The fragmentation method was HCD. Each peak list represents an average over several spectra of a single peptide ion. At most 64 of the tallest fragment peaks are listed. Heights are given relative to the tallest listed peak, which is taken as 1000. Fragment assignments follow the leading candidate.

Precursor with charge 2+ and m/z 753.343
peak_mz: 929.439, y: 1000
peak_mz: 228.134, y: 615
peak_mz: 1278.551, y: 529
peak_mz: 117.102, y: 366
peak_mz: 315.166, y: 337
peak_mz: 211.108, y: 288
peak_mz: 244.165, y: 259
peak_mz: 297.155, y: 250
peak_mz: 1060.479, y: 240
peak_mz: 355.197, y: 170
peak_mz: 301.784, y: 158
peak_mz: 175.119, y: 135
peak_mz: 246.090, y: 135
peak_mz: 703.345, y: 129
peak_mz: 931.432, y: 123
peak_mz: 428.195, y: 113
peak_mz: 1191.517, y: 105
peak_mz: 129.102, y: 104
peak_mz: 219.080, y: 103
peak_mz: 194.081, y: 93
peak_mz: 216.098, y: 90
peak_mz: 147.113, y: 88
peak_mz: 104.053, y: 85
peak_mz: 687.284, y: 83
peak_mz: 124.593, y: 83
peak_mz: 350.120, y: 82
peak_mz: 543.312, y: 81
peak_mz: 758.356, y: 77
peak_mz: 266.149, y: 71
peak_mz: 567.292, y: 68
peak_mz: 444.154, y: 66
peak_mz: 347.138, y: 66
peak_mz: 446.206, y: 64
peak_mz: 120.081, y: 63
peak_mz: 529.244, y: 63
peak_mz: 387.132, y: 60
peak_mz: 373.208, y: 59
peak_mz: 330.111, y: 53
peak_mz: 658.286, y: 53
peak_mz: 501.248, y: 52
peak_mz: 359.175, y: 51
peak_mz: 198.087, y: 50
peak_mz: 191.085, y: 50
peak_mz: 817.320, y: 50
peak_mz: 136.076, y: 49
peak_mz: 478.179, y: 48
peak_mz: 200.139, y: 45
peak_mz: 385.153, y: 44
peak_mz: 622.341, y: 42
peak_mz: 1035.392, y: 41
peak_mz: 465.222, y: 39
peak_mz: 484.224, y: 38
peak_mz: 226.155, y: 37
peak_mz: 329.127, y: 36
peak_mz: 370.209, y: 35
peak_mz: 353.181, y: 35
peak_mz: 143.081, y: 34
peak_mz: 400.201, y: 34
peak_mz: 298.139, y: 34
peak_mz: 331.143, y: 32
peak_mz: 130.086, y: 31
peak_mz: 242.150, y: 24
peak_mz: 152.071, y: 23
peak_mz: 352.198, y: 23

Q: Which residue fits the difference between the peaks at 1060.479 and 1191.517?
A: The gap equals 131.038 and corresponds to methionine (M), which has a residue mass of 131.040.

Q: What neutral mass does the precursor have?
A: 1504.671 Da, from (m/z − 1.00728) × 2.

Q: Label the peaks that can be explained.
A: y1 +K at 147.11; y2 +P at 244.17; y3 +E at 373.21; y5 +GI at 543.31; y6 +C[+57.0215] at 703.35; y8 +PE at 929.44; y8++ at 465.22; y9 +M at 1060.48; y10 +M at 1191.52; y11 +S at 1278.55; b2 +VQ at 228.13; b3 +S at 315.17; b4 +M at 446.21; y1-H2O at 129.10; y1-NH3 at 130.09; y2-H2O at 226.16; y3-H2O at 355.20; b2-NH3 at 211.11; b3-H2O at 297.16; b3-NH3 at 298.14; b4-H2O at 428.20; a2 at 200.14; int(SM-CO) at 191.09; int(QS-H2O) at 198.09; int(QS) at 216.10; int(SM) at 219.08; int(QSM-H2O) at 329.13; int(C[+57.0215]GI) at 331.14; int(QSM) at 347.14; int(SMM) at 350.12; int(PEC[+57.0215]) at 387.13; int(PEC[+57.0215]G) at 444.15; int(QSMM) at 478.18; Imm-M at 104.05

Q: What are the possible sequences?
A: VQSMMPEC[+57.0215]GIEPK
Estimated probability: 99%